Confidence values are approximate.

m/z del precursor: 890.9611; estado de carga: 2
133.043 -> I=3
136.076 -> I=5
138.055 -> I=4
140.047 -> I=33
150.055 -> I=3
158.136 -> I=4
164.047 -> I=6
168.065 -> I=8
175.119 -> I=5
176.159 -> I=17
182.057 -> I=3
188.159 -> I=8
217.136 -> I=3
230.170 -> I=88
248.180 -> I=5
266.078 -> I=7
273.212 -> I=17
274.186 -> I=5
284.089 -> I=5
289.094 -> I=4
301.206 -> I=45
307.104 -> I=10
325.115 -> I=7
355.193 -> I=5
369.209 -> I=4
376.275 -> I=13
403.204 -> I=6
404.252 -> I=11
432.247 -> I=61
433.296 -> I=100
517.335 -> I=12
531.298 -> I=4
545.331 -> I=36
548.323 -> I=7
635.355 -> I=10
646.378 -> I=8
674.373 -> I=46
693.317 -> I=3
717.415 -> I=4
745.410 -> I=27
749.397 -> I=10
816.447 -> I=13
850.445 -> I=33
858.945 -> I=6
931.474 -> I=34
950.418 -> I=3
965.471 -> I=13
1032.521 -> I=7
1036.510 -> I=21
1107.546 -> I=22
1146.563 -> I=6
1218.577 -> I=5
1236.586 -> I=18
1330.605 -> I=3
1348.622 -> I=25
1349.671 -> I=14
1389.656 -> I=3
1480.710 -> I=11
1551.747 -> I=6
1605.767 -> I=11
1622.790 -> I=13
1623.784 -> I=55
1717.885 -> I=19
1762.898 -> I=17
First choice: [TMT6plex]-AMIEAADTNSDGK[TMT6plex] - confident, 99%
Modifications: a TMT 6/10/11-plex tag on the N-terminus and a TMT 6/10/11-plex tag on K13
Formula: C68[13C]8H127N17[15N]2O27S
Error: -0.1 ppm
Protein match: EF-hand domain-containing protein (NEMVEDRAFT_v1g161862, A7RRE8)
Observed mass: 1779.908 Da
Stretches of unproven order: none
Fragment assignments:
230.170,cleaved tag
273.212,a1
301.206,b1
376.275,y1
404.252,a2
432.247,b2
433.296,y2
517.335,a3
531.298,y3-NH3
545.331,b3
548.323,y3
635.355,y4
646.378,a4
674.373,b4
717.415,a5
745.410,b5
749.397,y5
816.447,b6
850.445,y6
931.474,b7
965.471,y7
1032.521,b8
1036.510,y8
1107.546,y9
1146.563,b9
1218.577,y10-H2O
1236.586,y10
1330.605,b11-H2O
1348.622,b11
1349.671,y11
1480.710,y12

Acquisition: The sample comes from Nematostella vectensis. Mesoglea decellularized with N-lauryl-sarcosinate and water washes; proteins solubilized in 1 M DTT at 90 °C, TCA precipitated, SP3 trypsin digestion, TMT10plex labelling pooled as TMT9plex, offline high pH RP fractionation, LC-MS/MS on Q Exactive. Experimental condition: material: decellularized mesoglea (extracellular matrix). The sample was digested using trypsin. Measurements were performed with Q Exactive as the instrument.